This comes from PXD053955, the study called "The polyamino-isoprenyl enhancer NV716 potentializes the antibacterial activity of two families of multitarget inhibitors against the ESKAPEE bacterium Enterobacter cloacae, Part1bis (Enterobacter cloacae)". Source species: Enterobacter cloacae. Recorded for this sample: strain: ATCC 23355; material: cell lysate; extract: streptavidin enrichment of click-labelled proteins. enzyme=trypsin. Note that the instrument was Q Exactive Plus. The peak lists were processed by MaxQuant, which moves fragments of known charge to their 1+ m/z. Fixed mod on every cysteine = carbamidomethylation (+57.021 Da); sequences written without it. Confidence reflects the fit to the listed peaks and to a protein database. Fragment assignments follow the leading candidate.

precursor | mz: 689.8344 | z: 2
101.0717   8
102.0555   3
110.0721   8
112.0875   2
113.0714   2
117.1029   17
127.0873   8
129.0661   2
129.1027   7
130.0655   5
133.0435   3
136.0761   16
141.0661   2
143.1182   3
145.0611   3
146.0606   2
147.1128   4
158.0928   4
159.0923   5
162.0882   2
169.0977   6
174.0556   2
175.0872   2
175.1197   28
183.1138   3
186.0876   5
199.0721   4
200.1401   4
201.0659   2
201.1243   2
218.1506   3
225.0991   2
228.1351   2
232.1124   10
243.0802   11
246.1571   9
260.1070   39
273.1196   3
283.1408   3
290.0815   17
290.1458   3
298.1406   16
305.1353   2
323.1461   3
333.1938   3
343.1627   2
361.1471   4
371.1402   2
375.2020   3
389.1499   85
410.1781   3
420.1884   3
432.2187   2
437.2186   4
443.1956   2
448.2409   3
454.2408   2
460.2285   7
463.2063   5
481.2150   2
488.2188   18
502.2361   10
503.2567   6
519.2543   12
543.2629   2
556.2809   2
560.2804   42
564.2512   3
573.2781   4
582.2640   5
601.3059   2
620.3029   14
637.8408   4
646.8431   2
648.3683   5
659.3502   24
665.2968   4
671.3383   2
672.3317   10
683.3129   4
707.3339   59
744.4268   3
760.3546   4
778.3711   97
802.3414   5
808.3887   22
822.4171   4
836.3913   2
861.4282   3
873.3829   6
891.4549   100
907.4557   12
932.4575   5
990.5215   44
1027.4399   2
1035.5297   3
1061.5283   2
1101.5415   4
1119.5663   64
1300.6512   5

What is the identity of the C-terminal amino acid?
R (arginine).

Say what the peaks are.
102.0555: E immonium, 112.0875: R-NH3 immonium, 133.0435: C(cam) immonium, 158.0928: y1-NH3+, 175.1197: y1+, 232.1124: a2+, 260.1070: b2+, 273.1196: y2-NH3+, 290.0815: internal-CE, 290.1458: y2+, 371.1402: b3-H2O+, 389.1499: b3+, 432.2187: y4+, 488.2188: b4+, 502.2361: internal-CEVL, 519.2543: y5+, 601.3059: b5+, 620.3029: y6+, 707.3339: y7+, 760.3546: y8-H2O+, 778.3711: y8+, 891.4549: y9+, 990.5215: y10+, 1119.5663: y11+

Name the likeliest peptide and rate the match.
  VCEVLASTSAADR 99%

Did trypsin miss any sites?
It has none.

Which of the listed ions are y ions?
y1, y2, y4, y5, y6, y7, y8, y9, y10 and y11.